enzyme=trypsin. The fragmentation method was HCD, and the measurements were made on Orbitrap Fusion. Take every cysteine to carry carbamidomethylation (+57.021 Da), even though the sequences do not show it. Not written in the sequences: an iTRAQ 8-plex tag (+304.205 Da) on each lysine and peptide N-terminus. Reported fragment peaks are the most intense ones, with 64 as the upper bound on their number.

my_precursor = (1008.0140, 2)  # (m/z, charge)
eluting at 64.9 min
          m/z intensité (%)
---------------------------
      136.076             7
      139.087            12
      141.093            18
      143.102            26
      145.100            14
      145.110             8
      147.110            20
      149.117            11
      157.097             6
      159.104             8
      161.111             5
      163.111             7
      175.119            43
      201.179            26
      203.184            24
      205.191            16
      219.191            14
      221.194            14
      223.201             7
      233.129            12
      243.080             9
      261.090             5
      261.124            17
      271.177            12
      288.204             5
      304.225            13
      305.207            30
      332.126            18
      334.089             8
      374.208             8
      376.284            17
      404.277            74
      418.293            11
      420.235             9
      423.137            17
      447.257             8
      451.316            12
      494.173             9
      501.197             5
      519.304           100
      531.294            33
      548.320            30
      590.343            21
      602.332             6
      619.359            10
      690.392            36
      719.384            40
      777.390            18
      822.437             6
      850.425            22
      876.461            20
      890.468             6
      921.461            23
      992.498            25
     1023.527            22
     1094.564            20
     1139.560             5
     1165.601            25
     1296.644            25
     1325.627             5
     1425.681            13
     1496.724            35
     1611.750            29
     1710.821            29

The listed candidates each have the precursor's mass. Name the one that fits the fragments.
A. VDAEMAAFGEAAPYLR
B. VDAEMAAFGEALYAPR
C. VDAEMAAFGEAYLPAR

The answer is A. How many b and y ions match? 22 for A, 20 for B and 20 for C.

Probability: 99%
What each peak is: 136.076: immonium Y; 175.119: y1; 233.129: internal PY-CO; 243.080: internal EM-H2O; 261.090: internal EM; 261.124: internal PY; 271.177: y2-NH3; 288.204: y2; 332.126: internal AEM; 374.208: internal PYL; 376.284: a1; 404.277: b1; 519.304: b2; 531.294: y4-NH3; 548.320: y4; 590.343: b3; 602.332: y5-NH3; 619.359: y5; 690.392: y6; 719.384: b4; 822.437: a5; 850.425: b5; 876.461: y8; 921.461: b6; 992.498: b7; 1023.527: y9; 1094.564: y10; 1139.560: b8; 1165.601: y11; 1296.644: y12; 1325.627: b10; 1425.681: y13; 1496.724: y14; 1611.750: y15